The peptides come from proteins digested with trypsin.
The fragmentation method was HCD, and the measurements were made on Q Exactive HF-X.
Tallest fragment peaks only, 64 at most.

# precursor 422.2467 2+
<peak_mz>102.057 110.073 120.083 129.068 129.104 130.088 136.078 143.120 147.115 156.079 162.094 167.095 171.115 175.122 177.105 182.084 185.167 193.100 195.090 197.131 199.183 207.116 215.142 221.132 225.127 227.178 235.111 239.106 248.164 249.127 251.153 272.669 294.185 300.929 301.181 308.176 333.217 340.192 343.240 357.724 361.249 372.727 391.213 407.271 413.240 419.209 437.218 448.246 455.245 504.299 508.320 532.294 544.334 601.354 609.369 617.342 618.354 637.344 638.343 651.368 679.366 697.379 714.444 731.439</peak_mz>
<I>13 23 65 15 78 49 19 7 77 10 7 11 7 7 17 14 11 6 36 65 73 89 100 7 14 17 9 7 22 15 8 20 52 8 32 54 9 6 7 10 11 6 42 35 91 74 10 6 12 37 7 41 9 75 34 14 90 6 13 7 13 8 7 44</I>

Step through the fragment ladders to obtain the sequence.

For the precursor at m/z 422.2467 in charge state 2+, the neutral mass is 842.479 Da.

y-ion ladder, read starting at the C-terminus, from H2O plus a proton (19.018):
y1 147.115: +128.097 = K
y2 294.185: +147.070 = F
y3 407.271: +113.086 = L/I
y4 544.334: +137.063 = H
y5 601.354: +57.020 = G
y6 714.444: +113.090 = L/I
From the last y ion up to MH+: 129.04 = E

In the b series, reading runs from the N-terminus and begins at a proton (1.007):
b? 437.218: +436.211 = a stretch of undetermined residues
b? 697.379: +260.161 = tentatively F + L/I, order unknown
Delta (MH+ - H2O - last b): 128.10 = K

The peptide comes out as EIGHIFK, calculated mass 842.465 Da. Telling L from I takes more than these masses.

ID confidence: very high
Peak annotations: a1 (102.057), imm(H) (110.073), imm(F) (120.083), y1-H2O (129.104), y1-NH3 (130.088), int. IG-CO (143.120), y1 (147.115), int. GH-CO (167.095), int. IG (171.115), int. GH (195.090), a2 (215.142), b2-H2O (225.127), int. HI (251.153), y4^2 (272.669), y2 (294.185), y5^2 (301.181), int. IGH (308.176), y6^2 (357.724), y3 (407.271), parent-H2O^2 (413.240), b4-H2O (419.209), b4 (437.218), int. GHIF (455.245), b5-H2O (532.294), y4 (544.334), y5 (601.354), b6-H2O (679.366), b6 (697.379), y6 (714.444)